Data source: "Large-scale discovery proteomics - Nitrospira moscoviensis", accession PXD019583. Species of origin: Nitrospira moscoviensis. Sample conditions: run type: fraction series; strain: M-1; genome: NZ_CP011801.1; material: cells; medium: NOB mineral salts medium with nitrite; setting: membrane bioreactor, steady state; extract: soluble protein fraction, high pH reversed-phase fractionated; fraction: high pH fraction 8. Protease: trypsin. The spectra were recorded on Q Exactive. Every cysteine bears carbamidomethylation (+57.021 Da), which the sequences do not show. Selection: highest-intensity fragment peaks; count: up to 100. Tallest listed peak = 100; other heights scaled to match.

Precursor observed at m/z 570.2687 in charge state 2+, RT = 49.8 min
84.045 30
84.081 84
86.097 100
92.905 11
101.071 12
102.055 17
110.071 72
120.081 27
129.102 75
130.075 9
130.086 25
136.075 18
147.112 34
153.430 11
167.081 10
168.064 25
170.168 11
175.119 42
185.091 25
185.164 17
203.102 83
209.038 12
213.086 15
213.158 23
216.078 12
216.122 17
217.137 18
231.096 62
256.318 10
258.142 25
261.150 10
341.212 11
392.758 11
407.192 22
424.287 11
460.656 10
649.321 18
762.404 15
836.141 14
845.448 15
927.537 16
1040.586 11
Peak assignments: immonium E-H2O at 84.045; immonium K-NH3 at 84.081; immonium L/I at 86.097; immonium E at 102.055; y1-H2O at 129.102; y1-NH3 at 130.086; y1 at 147.112; a2 at 203.102; b2-H2O at 213.086; b2 at 231.096; y2-H2O at 258.142; y3 at 407.192; y5 at 649.321; y6 at 762.404
Candidate sequences:
- TEM(ox)ILEMEK (0.99)
PTMs: oxidation on M3 | Elemental formula: C47H82N10O18S2 | Calculated monoisotopic mass: 1138.5250 Da | Intensity explained: 55% | Cleavages seen: 5 of 8 | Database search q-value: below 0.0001 | Source protein: Glutamine synthetase (glnA, A0A0K2G9R8) | Protein positions: 192-200 | Species: Nitrospira moscoviensis